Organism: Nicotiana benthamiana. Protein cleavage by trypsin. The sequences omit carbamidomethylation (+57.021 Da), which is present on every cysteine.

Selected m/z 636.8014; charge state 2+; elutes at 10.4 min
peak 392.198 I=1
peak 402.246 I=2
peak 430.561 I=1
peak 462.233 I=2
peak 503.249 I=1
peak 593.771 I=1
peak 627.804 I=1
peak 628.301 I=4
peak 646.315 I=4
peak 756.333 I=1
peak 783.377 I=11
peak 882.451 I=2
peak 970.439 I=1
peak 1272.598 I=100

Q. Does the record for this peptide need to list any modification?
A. No modification to report.

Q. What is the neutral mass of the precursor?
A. Multiplying (m/z − 1.00728) by 2 gives a neutral mass of 1271.588 Da.

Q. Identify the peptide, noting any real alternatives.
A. {"FGDAVHEDVGAR": "confident"}

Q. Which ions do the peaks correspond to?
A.
392.198 → y7(2+)
402.246 → y4
627.804 → precursor-18(2+)
628.301 → precursor-17(2+)
646.315 → y6
756.333 → b7
783.377 → y7
882.451 → y8
970.439 → b9
1272.598 → precursor

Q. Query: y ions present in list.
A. y4, y6, y7 and y8.

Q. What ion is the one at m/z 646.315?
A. mz=646.315; ion=y6; description=the last 6 residues (EDVGAR), charge 1+

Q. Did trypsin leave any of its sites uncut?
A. None present.

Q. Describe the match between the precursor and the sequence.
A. The mass error is -1.0 ppm, as the calculated m/z is 636.8020.